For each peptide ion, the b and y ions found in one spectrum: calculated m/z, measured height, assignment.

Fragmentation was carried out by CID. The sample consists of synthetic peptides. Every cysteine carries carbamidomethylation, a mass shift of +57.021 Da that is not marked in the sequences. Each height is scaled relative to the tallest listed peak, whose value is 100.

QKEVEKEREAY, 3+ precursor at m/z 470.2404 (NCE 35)
129.084 1 b2²⁺
182.081 29 y1
253.118 9 y2
334.156 4 y5²⁺
371.708 1 b6²⁺
386.203 6 b3
398.203 40 y6²⁺
462.725 6 y7²⁺
512.259 50 y8²⁺
538.262 18 y4
576.780 100 y9²⁺
578.801 2 b9²⁺
614.314 40 b5
640.828 6 y10²⁺
667.305 35 y5
742.409 1 b6
795.400 5 y6

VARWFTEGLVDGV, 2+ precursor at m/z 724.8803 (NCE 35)
290.135 9 y3
327.214 8 b3
381.208 1 b6²⁺
389.203 12 y4
474.240 1 b8²⁺
502.287 3 y5
513.293 7 b4
530.782 27 b9²⁺
559.309 11 y6
580.317 100 b10²⁺
637.830 75 b11²⁺
639.828 3 y11²⁺
660.362 29 b5
666.341 33 b12²⁺
675.346 9 y12²⁺
688.351 16 y7
761.409 16 b6
789.399 19 y8
890.452 28 b7
936.467 3 y9
947.473 5 b8
1060.557 55 b9
1122.547 8 y10
1159.626 61 b10
1274.653 4 b11
1331.674 3 b12

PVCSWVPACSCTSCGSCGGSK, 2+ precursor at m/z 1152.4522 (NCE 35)
357.159 2 b3
444.191 1 b4
630.270 7 b5
652.272 1 y7
729.339 22 b6
788.286 2 y15²⁺
812.303 2 y8
897.429 1 b8
899.335 2 y9
1000.382 2 y10
1054.392 3 y19²⁺
1057.459 2 b9
1247.445 5 y12
1407.476 4 y13
1478.513 1 y14
1575.565 100 y15
1674.634 12 y16
1860.713 1 y17
1947.745 1 y18

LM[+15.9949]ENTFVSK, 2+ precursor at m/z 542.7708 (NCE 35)
234.145 20 y2
261.127 16 b2
333.213 9 y3
390.169 7 b3
480.282 9 y4
486.229 41 y8²⁺
504.212 5 b4
581.329 7 y5
605.260 2 b5
695.372 15 y6
752.328 3 b6
824.415 100 y7
851.397 7 b7
938.429 2 b8
971.450 6 y8

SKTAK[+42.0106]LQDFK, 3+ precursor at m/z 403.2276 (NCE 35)
147.113 9 y1
194.613 1 b4²⁺
216.134 25 b2
269.137 12 y4²⁺
279.666 94 b5²⁺
294.181 74 y2
317.182 8 b3
325.679 25 y5²⁺
336.208 61 b6²⁺
388.219 20 b4
400.237 1 b7²⁺
409.208 22 y3
410.732 12 y6²⁺
446.250 4 y7²⁺
457.751 54 b8²⁺
496.774 29 y8²⁺
531.285 6 b9²⁺
537.267 100 y4
558.325 52 b5
560.822 3 y9²⁺
650.351 66 y5
671.409 17 b6
914.494 1 b8

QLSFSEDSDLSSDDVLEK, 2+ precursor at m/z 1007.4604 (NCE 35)
329.182 2 b3
389.239 18 y3
476.250 4 b4
488.308 10 y4
503.259 2 y9²⁺
560.772 3 y10²⁺
563.282 2 b5
603.335 15 y5
604.288 6 y11²⁺
661.802 7 y12²⁺
692.325 4 b6
718.362 14 y6
726.323 3 y13²⁺
769.839 4 y14²⁺
805.394 47 y7
807.352 11 b7
843.373 9 y15²⁺
886.889 17 y16²⁺
892.426 100 y8
894.384 4 b8
943.431 33 y17²⁺
1005.510 2 y9
1120.537 21 y10
1122.495 17 b10
1207.569 38 y11
1209.527 4 b11
1296.559 2 b12
1322.596 40 y12
1411.586 4 b13
1451.638 19 y13
1526.613 3 b14
1538.670 28 y14
1625.681 10 b15
1685.739 10 y15
1738.765 3 b16
1772.771 19 y16
1867.808 4 b17

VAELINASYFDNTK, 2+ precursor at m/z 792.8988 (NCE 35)
248.160 1 y2
300.155 9 b3
362.203 6 y3
413.239 23 b4
477.230 18 y4
526.324 27 b5
624.299 29 y5
640.366 10 b6
643.325 2 y11²⁺
707.846 12 y12²⁺
711.404 26 b7
743.365 3 y13²⁺
787.362 8 y6
874.394 75 y7
945.431 36 y8
961.499 9 b9
1059.474 100 y9
1108.567 11 b10
1172.558 37 y10
1223.594 7 b11
1285.642 13 y11
1337.637 4 b12
1414.685 2 y12
1438.685 4 b13

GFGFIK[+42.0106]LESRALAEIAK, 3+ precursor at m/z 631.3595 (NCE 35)
205.097 5 b2
262.119 6 b3
331.234 1 y3
409.187 8 b4
436.272 6 y8²⁺
460.277 5 y4
479.788 17 y9²⁺
522.271 12 b5
531.314 29 y5
544.309 24 y10²⁺
589.322 13 b10²⁺
600.851 22 y11²⁺
624.840 2 b11²⁺
644.398 14 y6
681.382 16 b12²⁺
685.904 46 y12²⁺
692.377 5 b6
715.435 8 y7
716.901 8 b13²⁺
742.446 71 y13²⁺
781.422 2 b14²⁺
805.461 4 b7
815.980 19 y14²⁺
837.964 2 b15²⁺
844.491 100 y15²⁺
873.483 4 b16²⁺
934.503 5 b8
1021.535 2 b9

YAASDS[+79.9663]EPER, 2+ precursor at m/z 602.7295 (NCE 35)
175.119 5 y1
235.108 58 b2
304.162 6 y2
306.145 27 b3
349.131 2 y5²⁺
393.177 10 b4
401.214 69 y3
406.645 1 y6²⁺
450.161 8 y7²⁺
485.679 81 y8²⁺
508.204 25 b5
521.198 15 y9²⁺
530.257 21 y4
675.202 3 b6
697.255 24 y5
804.245 9 b7
812.282 23 y6
899.314 59 y7
901.298 2 b8
970.351 100 y8
1030.340 7 b9
1041.388 7 y9

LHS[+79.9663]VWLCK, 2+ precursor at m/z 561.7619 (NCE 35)
251.150 60 b2
307.143 27 y2
408.694 1 b6²⁺
418.149 7 b3
420.228 29 y3
505.220 100 y7²⁺
517.217 8 b4
606.307 44 y4
703.296 15 b5
705.375 27 y5
816.380 14 b6
872.374 71 y6
976.411 11 b7

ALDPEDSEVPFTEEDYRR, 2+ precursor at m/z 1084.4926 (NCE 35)
494.283 11 y3
606.786 7 y9²⁺
609.310 3 y4
641.278 2 b6
656.320 11 y10²⁺
738.353 3 y5
764.357 100 y12²⁺
821.871 4 y13²⁺
857.352 3 b8
956.421 5 b9
1053.474 1 b10
1212.564 5 y9
1311.633 2 y10
1527.707 2 y12

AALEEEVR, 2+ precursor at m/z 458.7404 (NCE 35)
143.081 4 b2
175.119 5 y1
256.166 11 b3
274.187 7 y2
385.208 14 b4
387.703 100 y6²⁺
403.230 9 y3
423.222 7 y7²⁺
514.251 5 b5
532.273 37 y4
643.293 6 b6
661.315 48 y5
742.362 7 b7
774.399 37 y6
845.436 1 y7